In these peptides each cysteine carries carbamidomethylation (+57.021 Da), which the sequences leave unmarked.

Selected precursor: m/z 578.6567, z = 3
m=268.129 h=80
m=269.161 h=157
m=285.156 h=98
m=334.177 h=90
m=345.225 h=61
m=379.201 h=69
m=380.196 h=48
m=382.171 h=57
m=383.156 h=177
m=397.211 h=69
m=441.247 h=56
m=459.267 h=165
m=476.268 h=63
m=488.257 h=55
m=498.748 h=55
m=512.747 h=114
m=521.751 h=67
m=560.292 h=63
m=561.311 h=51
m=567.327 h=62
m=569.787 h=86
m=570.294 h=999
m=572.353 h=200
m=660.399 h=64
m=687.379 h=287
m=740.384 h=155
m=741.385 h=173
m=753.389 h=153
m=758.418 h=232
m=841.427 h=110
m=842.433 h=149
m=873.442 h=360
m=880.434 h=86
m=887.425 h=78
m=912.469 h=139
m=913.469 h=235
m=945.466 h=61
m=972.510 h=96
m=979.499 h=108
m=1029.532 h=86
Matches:
1) TAHRPLPDSVVTVDVK [60%]
2) something else [40%]
Marked peaks: 488.257: b9++, 660.399: y6, 687.379: b13++
Probably co-isolated: QGVDADINGLR [z=2] - 285.156: b3, 345.225: y3, 459.267: y4, 572.353: y5, 758.418: y7, 873.442: y8, 972.510: y9, 1029.532: y10

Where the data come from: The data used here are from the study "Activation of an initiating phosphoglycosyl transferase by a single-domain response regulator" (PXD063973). Sample species: Myxococcus xanthus DK 1622. Recorded for this sample: strain: DK1622 background; material: cells. Digestion was done with trypsin. MS2 spectra: HCD, acquired on Orbitrap Exploris 480.